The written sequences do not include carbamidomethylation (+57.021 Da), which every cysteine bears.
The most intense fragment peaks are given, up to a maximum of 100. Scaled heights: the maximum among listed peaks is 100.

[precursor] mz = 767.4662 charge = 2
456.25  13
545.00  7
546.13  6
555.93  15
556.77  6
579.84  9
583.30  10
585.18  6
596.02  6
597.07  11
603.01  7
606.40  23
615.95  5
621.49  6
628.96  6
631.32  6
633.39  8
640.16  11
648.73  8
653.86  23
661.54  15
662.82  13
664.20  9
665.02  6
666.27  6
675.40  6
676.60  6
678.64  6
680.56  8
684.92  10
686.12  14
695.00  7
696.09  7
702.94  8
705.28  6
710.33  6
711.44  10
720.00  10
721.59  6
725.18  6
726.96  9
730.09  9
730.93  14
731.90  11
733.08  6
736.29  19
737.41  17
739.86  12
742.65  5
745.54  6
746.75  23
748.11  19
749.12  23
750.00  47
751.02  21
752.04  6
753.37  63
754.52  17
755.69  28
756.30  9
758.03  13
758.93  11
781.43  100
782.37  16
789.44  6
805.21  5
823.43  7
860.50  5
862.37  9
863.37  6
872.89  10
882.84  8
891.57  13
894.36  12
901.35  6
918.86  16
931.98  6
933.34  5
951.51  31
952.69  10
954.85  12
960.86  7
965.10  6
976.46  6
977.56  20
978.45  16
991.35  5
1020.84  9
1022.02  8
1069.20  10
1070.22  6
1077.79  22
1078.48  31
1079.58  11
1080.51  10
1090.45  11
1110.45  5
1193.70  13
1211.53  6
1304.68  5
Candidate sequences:
* VLQLEGIPVEPVLK | near certain, 99%
PTMs: none
Molecular formula: C72H124N16O20
Share of listed intensity explained: 31%
Precursor neutral mass: 1532.918 Da
Stretches of unproven order: V1-L2, L4-E5, P8-V9, P11-K14
Interpreted peaks:
y4 456.25
y5 585.18
y7 781.43
y8 894.36
y9 951.51
y11 1193.70
y12(2+) 661.54
b5 583.30
b6 640.16
b7 753.37
b10 1078.48
y12-NH3 1304.68
b7-NH3 736.29
b7 13C 754.52
y7 13C 782.37
y9 13C 952.69
b10 13C 1079.58

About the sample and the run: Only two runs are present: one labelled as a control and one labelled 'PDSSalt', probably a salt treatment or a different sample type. Peptides were produced with trypsin as the protease. Note that fragmentation was by CID. MS2 resolution: low (0.5 m/z tolerance).